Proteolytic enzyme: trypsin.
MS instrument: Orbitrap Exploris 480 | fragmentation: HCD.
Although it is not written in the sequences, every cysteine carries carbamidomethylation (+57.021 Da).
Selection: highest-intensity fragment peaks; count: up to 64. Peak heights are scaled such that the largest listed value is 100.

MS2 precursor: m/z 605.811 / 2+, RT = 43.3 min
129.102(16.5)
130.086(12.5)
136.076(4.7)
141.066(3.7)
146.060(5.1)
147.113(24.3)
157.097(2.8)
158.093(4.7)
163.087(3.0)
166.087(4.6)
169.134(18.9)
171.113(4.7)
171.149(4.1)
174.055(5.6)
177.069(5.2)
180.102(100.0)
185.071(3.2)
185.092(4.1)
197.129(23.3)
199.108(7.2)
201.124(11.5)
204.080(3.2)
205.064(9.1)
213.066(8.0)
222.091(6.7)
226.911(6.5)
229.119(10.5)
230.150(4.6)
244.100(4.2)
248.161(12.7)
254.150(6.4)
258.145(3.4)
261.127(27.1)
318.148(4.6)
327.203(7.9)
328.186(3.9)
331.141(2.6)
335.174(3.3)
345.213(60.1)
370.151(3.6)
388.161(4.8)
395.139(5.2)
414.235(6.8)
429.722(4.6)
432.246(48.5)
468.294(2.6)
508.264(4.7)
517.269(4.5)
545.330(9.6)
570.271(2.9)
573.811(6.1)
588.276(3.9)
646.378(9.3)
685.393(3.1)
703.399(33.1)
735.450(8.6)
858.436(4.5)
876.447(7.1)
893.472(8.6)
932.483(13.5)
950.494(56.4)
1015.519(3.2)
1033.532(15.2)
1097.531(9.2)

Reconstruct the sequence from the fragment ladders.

With a charge of 2+, the precursor at m/z 605.811 amounts to 1209.607 Da as a neutral molecule.

Start at 19.018 (water plus a proton) and follow the y series from the C-terminus:
y1 147.113: +128.095 = K
y2 248.161: +101.048 = T
y3 345.213: +97.052 = P
y4 432.246: +87.033 = S
y5 545.330: +113.084 = L/I
y6 646.378: +101.048 = T
y7 703.399: +57.021 = G
y8 893.472: +190.073 = W(+3.99)
y9 950.494: +57.022 = G
y10 1097.531: +147.037 = M(+15.99)
From the last y ion to the whole peptide (MH+): 113.08 = L/I

The b-ion series, read from the N-terminus, with a start of 1.007 (one proton):
b2 261.127: +260.120 = possibly L/I + M(+15.99), or P + Y (order not shown)
b3 318.148: +57.021 = G

With a calculated mass of 1209.606 Da, IM(ox)GW(kyn)GTISPTK is the matched peptide. The steps do not tell L from I, so the letters chosen there are not shown by the ladders.

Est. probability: 90%
Identified fragments: 147.113 [y1], 248.161 [y2], 345.213 [y3], 432.246 [y4], 545.330 [y5], 646.378 [y6], 703.399 [y7], 893.472 [y8], 950.494 [y9], 1097.531 [y10], 261.127 [b2], 318.148 [b3], 129.102 [y1-H2O], 130.086 [y1-NH3], 230.150 [y2-H2O], 327.203 [y3-H2O], 328.186 [y3-NH3], 414.235 [y4-H2O], 685.393 [y7-H2O], 876.447 [y8-NH3], 932.483 [y9-H2O], 1033.532 [y10-CH4SO], 197.129 [b2-CH4SO], 254.150 [b3-CH4SO], 573.811 [prec-CH4SO++], 157.097 [int(SP-CO)], 171.113 [int(PT-CO)], 177.069 [int(M(ox)G-CO)], 185.092 [int(SP)], 199.108 [int(PT)], 201.124 [int(IS)], 205.064 [int(M(ox)G)], 395.139 [int(M(ox)GW(kyn))]